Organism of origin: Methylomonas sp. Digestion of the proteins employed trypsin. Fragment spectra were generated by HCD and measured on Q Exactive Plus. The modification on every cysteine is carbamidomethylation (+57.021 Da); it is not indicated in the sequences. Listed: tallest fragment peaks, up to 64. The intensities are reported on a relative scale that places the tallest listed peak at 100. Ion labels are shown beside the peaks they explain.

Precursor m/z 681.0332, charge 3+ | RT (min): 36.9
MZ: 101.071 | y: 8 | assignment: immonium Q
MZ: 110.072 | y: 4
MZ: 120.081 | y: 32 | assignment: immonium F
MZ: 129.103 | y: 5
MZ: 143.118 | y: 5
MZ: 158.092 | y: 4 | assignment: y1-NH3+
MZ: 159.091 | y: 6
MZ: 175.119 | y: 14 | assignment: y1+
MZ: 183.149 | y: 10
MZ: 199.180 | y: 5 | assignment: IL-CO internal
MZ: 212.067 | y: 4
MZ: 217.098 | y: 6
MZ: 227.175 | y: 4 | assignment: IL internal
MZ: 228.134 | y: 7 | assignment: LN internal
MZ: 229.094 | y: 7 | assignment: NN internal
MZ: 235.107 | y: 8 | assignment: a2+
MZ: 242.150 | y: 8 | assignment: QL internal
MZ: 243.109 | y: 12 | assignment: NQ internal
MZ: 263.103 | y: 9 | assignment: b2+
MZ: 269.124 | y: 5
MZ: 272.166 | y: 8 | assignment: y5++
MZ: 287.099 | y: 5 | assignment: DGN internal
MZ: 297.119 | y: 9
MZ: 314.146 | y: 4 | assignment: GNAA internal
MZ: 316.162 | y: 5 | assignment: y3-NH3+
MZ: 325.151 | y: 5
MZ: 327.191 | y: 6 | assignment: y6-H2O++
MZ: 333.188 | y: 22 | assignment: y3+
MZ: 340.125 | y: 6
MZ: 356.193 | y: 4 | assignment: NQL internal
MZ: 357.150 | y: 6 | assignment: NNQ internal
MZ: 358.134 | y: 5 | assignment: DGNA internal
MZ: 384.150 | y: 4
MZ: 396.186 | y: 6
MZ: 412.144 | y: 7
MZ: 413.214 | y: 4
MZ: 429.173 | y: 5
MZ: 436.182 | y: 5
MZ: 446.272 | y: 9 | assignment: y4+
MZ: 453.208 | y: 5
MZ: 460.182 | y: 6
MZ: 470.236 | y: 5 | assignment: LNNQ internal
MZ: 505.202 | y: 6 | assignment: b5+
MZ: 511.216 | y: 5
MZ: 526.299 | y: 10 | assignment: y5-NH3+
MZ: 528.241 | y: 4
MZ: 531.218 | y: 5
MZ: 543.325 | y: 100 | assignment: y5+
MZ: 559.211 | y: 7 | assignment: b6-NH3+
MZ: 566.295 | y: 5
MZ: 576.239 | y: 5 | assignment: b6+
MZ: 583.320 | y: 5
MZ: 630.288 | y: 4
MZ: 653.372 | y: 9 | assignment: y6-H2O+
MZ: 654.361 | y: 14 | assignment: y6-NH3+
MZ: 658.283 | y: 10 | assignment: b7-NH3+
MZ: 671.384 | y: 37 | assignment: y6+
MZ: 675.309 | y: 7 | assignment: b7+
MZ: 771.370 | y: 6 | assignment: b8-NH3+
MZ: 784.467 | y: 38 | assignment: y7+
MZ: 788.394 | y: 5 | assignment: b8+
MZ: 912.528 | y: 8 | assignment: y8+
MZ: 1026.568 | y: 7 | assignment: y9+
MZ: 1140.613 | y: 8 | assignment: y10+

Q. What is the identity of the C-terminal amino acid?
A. R, arginine.

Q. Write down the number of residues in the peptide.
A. It has 19 residues.

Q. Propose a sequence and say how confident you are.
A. {"FDGNAAVILNNQLQPIGTR": "confident"}

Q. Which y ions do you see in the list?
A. y1, y3, y4, y5, y6, y7, y8, y9 and y10.

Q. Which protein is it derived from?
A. Large ribosomal subunit protein uL14 (rplN, A0A177MTG6, Methylomonas methanica), residues 79 to 97 (other genes whose proteins hold it: 1).